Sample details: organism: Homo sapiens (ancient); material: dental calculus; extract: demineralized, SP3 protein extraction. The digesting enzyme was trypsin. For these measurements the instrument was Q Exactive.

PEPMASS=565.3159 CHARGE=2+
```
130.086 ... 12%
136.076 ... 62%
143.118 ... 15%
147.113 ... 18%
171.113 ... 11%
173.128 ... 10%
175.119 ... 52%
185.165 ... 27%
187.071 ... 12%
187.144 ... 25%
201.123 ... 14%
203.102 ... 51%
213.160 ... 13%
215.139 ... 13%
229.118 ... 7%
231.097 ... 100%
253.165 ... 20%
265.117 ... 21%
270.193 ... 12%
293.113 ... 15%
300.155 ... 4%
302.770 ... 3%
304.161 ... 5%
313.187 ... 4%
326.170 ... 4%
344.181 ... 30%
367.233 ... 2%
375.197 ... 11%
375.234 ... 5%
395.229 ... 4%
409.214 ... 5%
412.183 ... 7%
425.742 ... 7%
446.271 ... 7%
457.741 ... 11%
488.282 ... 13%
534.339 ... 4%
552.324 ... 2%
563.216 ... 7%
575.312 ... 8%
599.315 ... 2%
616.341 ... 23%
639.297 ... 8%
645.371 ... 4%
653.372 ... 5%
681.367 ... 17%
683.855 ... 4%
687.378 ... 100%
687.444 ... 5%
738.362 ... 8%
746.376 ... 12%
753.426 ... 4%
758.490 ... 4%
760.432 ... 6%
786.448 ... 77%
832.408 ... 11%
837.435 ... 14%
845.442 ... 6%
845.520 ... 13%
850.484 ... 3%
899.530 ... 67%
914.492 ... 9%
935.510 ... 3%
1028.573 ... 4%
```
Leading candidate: TELVAQIAER
Est. probability: 99%
Modified residues: none | Elemental formula: C48H84N14O17 | Precursor mass error: +3.0 ppm
Peak labels: y1 175.12 | y2 304.16 | y3 375.20 | y4 488.28 | y5 616.34 | y6 687.38 | y7 786.45 | y8 899.53 | y9 1028.57 | b2 231.10 | b3 344.18 | y5-NH3 599.32 | b3-H2O 326.17 | a2 203.10 | internal VA-CO 143.12 | internal VA 171.11 | internal LV-CO 185.17 | internal LV 213.16 | internal AQI 313.19